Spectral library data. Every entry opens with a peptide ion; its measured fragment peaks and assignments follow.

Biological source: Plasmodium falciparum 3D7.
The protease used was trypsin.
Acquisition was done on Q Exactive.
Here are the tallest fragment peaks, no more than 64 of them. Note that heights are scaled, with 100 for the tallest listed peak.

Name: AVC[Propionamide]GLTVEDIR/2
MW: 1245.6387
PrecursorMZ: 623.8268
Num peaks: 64
86.10 26 L/I immonium
87.06 4
88.04 2 D immonium
99.06 3
101.07 3
104.02 53
110.07 7
120.08 10
127.05 9
129.05 5
129.10 21
130.03 24
130.09 4
136.08 8
143.12 73 a2
147.06 87
147.11 5
158.09 3 y1-NH3
171.11 22 b2
173.13 4 int TV-CO
175.12 22 y1
183.15 2
184.07 2
187.14 13 int LT-CO
201.12 5 int TV
204.08 5 int C[Propionamide]G-CO
212.07 3
215.14 4 int LT
226.12 4
229.09 4
232.08 29 int C[Propionamide]G
240.13 5
246.13 3 int VC[Propionamide]-CO
249.10 4
254.11 4
271.18 5 y2-NH3
274.12 4 int VC[Propionamide]
288.20 100 y2
294.18 2
297.16 8
303.11 2
317.16 8 a3
331.14 2 int VC[Propionamide]G
345.16 31 b3
353.22 2
359.14 3
363.19 2
402.18 2 b4
403.23 10 y3
416.20 4
428.20 6
445.19 2 int TVED
464.24 3
532.27 13 y4
631.34 19 y5
674.37 5
732.39 51 y6
845.47 18 y7
884.48 2 y8-H2O
902.49 52 y8
938.50 3
956.50 26
1058.53 2 y9-H2O
1076.54 37 y9
Chance of being right: 90%